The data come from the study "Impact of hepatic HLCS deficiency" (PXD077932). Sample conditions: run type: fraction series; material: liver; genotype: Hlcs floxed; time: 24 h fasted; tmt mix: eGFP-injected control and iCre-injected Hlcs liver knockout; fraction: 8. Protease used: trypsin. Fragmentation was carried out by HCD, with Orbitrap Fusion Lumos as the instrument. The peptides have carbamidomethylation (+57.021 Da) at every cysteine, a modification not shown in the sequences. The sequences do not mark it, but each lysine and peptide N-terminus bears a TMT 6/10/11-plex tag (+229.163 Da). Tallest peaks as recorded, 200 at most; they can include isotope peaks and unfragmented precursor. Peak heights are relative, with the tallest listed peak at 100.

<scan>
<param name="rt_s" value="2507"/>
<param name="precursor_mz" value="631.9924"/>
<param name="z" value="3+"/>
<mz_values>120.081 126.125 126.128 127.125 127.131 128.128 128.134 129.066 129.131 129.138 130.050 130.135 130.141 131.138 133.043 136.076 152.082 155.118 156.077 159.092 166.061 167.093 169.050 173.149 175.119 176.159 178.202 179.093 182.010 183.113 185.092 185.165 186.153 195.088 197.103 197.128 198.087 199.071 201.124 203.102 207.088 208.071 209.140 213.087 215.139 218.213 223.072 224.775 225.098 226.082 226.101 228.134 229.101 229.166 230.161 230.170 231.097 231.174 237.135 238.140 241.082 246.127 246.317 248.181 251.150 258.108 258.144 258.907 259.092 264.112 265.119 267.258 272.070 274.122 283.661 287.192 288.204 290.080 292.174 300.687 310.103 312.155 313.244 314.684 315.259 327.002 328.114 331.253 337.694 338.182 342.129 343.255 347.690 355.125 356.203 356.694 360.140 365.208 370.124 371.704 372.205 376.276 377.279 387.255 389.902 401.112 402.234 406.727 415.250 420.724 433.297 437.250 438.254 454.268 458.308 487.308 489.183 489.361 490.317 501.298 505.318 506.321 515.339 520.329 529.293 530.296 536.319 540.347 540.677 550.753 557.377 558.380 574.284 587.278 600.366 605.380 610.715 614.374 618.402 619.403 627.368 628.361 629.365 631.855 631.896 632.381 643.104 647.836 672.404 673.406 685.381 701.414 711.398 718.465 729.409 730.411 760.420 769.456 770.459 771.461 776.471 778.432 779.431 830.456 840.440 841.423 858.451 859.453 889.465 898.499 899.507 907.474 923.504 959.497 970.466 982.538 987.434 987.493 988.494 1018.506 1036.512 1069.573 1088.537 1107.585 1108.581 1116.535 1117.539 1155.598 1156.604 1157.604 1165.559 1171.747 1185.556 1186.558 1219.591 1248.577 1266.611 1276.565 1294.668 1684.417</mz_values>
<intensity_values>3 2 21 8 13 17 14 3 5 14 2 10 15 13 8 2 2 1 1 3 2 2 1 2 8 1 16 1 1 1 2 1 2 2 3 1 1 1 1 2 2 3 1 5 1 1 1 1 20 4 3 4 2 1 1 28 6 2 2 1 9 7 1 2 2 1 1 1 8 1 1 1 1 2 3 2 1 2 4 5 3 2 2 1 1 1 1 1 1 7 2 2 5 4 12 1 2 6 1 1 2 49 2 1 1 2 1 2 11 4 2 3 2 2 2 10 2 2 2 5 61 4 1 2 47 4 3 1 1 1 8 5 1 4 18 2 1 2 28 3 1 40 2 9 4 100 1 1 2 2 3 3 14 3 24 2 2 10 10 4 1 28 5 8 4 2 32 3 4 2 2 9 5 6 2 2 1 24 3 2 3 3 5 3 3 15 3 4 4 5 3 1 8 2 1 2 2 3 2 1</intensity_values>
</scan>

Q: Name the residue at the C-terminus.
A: Lysine, i.e. K.

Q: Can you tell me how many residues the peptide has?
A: It contains 12 residues.

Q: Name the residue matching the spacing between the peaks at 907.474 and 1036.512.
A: Peak-to-peak difference 129.038; matches glutamate (E), residue mass 129.043.

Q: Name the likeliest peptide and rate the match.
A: GQNVTEEECLEK (prob. 99%)

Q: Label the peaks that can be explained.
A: reporter ion at 126.125; reporter ion at 126.128; reporter ion at 127.125; reporter ion at 127.131; reporter ion at 128.128; reporter ion at 128.134; reporter ion at 129.131; reporter ion at 129.138; reporter ion at 130.135; reporter ion at 130.141; reporter ion at 131.138; imm. C(cam) at 133.043; int(VT-H2O) at 183.113; int(VT) at 201.124; int(TE-CO) at 203.102; int(TE-H2O) at 213.087; tag ion at 230.170; int(TE) at 231.097; tag ion 13C at 231.174; int(EE-H2O) at 241.082; int(CL-CO) at 246.127; int(EE) at 259.092; int(EC-H2O) at 272.070; int(CL) at 274.122; b1 at 287.192; int(EC) at 290.080; int(TEE-H2O) at 342.129; int(TEE) at 360.140; y1 at 376.276; y1 13C at 377.279; a2 at 387.255; b2 at 415.250; y2-H2O at 487.308; int(TEEE) at 489.183; a3 at 501.298; y2 at 505.318; y2 13C at 506.321; b3 at 529.293; b3 13C at 530.296; y7-H2O++ at 574.284; a4 at 600.366; y3 at 618.402; y3 13C at 619.403; b4 at 628.361; b4 13C at 629.365; a5 at 701.414; b5-H2O at 711.398; b5 at 729.409; b5 13C at 730.411; y4-H2O at 760.420; y4 at 778.432; y4 13C at 779.431; a6 at 830.456; b6-H2O at 840.440; b6-NH3 at 841.423; b6 at 858.451; b6 13C at 859.453; y5-H2O at 889.465; y5 at 907.474; a7 at 959.497; b7-NH3 at 970.466; b7 at 987.493; b7 13C at 988.494; y6-H2O at 1018.506; y6 at 1036.512; a8 at 1088.537; b8 at 1116.535; b8 13C at 1117.539; y7 at 1165.559; a9 at 1248.577; y8 at 1266.611; b9 at 1276.565